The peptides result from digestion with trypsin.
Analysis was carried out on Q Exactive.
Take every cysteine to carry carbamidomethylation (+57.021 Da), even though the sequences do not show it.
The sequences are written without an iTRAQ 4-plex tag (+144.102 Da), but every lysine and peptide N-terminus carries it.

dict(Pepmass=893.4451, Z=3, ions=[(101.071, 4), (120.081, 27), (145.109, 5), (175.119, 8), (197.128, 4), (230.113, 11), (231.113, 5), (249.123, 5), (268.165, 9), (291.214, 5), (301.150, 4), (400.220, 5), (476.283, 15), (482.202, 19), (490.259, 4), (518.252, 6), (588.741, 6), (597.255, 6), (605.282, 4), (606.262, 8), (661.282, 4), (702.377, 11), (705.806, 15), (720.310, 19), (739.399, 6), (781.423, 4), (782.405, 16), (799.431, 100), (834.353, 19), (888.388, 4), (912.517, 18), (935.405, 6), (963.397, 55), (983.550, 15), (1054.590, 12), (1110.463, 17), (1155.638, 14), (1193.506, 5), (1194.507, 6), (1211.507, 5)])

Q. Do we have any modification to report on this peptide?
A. No, none to report.

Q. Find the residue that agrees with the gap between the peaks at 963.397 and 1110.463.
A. The peaks are 147.066 apart, matching phenylalanine (F) with residue mass 147.068.

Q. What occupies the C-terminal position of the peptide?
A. Arginine (R)

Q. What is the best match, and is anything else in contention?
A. VNCSDNEFTQALTAAIPPESLTR (0.99)

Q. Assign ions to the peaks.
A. 175.119 = y1 | 476.283 = y4 | 702.377 = y6 | 799.431 = y7 | 400.220 = y7++ | 912.517 = y8 | 983.550 = y9 | 1054.590 = y10 | 1155.638 = y11 | 518.252 = b3 | 605.282 = b4 | 720.310 = b5 | 834.353 = b6 | 963.397 = b7 | 1110.463 = b8 | 1211.507 = b9 | 781.423 = y7-H2O | 782.405 = y7-NH3 | 1193.506 = b9-H2O | 490.259 = a3 | 935.405 = a7 | 230.113 = int TQ | 231.113 = int FT-H2O | 249.123 = int FT | 301.150 = int TQA | 101.071 = imm Q | 120.081 = imm F | 145.109 = whole tag | 1194.507 = b9-H2O isotope

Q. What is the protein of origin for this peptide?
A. MICOS complex subunit Mic60 (Immt, Q8CAQ8), residues 600 to 622.

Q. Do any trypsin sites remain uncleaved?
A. No.

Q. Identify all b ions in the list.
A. b3, b4, b5, b6, b7, b8 and b9.